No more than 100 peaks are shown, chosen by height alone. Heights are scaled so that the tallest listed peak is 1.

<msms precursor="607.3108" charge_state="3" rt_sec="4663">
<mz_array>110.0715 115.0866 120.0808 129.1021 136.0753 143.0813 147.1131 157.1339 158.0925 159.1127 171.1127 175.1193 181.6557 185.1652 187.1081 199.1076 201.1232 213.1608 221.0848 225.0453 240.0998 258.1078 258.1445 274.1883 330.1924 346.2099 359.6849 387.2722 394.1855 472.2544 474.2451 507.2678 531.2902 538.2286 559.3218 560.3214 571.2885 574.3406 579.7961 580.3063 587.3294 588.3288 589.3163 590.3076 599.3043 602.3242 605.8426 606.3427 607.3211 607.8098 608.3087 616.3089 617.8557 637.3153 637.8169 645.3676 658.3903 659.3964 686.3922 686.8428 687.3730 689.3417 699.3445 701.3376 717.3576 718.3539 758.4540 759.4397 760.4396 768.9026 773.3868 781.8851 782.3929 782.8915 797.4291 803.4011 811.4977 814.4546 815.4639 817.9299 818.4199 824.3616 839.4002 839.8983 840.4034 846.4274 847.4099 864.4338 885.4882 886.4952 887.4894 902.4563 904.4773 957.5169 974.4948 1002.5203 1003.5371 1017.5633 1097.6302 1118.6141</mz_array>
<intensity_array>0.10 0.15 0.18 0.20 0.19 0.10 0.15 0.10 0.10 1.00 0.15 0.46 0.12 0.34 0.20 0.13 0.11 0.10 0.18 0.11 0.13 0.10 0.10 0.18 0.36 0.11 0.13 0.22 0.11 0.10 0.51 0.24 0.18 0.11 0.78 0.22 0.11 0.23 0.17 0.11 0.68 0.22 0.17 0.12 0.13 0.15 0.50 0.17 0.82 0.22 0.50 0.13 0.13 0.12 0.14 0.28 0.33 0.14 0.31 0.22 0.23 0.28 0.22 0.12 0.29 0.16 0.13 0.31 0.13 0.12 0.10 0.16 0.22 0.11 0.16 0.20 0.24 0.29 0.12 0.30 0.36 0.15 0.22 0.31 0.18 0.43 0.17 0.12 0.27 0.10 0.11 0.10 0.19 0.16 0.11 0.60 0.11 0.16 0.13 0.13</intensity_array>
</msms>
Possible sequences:
- SRLDGSTEQSTVGDVLR 99%
PTMs: none
Elemental formula: C73H126N24O30
Mass error: +1.9 ppm
Explained intensity: 17%
Backbone bonds with an ion: 8 of 16
From protein: Probable cystathionine beta-synthase Rv1077 (cbs, P9WP51)
Taxon: Mycobacterium tuberculosis
Order not fixed by the main ion series: S1-D4, G5-S6, E8-S10, G13-D14, V15-L16
Interpreted peaks: y(1)-NH3 at 158.0925; y(1) at 175.1193; y(3) at 387.2722; b(4) at 472.2544; y(5) at 559.3218; y(5) M+1 at 560.3214; b(6) at 616.3089; y(12)-NH3++ at 637.8169; y(6) at 658.3903; y(6) M+1 at 659.3964; b(7)-H2O at 699.3445; b(7) at 717.3576; y(7) at 759.4397; y(7) M+1 at 760.4396; y(9)-NH3 at 957.5169

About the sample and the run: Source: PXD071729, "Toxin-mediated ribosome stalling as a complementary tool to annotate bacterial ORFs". This sample is of Mycobacterium tuberculosis H37Rv origin. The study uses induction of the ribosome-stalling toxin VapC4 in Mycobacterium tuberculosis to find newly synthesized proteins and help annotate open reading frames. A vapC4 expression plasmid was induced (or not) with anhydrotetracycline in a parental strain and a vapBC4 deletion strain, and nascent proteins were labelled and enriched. Digestion was done with trypsin. Recorded on Orbitrap Eclipse.